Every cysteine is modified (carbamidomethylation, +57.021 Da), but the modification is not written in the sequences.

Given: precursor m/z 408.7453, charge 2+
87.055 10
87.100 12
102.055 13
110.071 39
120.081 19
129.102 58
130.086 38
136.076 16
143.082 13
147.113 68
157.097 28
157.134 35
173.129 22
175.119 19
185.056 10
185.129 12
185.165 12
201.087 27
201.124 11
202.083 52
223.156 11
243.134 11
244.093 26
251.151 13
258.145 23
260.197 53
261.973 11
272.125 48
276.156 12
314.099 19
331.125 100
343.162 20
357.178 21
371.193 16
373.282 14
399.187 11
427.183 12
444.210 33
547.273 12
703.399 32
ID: ISNELLK (0.90)
Calculated monoisotopic mass: 815.4753 Da
Bonds covered: 5 of 6
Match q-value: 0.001
From protein: Glycogen synthase (glgA, Q8RF65)
Location: 48-54
Organism: Fusobacterium nucleatum
Precursor neutral mass: 815.476 Da
Order not fixed by the main ion series: N3-E4
Fragment annotation:
mz,ion
87.055,N immonium
102.055,E immonium
129.102,y1-H2O+
130.086,y1-NH3+
147.113,y1+
173.129,a2+
201.124,b2+
260.197,y2+
331.125,internal SNE
357.178,internal NEL
373.282,y3+
427.183,b4-NH3+
444.210,b4+
703.399,y6+

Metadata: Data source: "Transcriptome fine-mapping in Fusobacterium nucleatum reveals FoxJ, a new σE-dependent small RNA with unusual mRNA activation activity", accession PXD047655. The sample analysed here came from Fusobacterium nucleatum subsp. nucleatum ATCC 23726. The study maps transcript 5' and 3' ends in Fusobacterium nucleatum and characterises FoxJ, a sigma E-dependent small RNA. Proteomics compared cells overexpressing FoxJ from a plasmid with empty-plasmid controls, by analysis of an excised SDS gel band and by label-free total proteome analysis. Gel band excision with in-gel trypsin digestion, or reduction/alkylation, acetone precipitation, Lys-C/trypsin digestion of total protein; nanoLC-MS/MS on Orbitrap Fusion ETD with EASY-nLC 1000; MaxQuant label-free quantification. Recorded for this sample: strain: ATCC 23726; material: cells; genome: NZ_CP028109.1. Digestion protease: trypsin. Instrument = Orbitrap Fusion; fragmentation = HCD.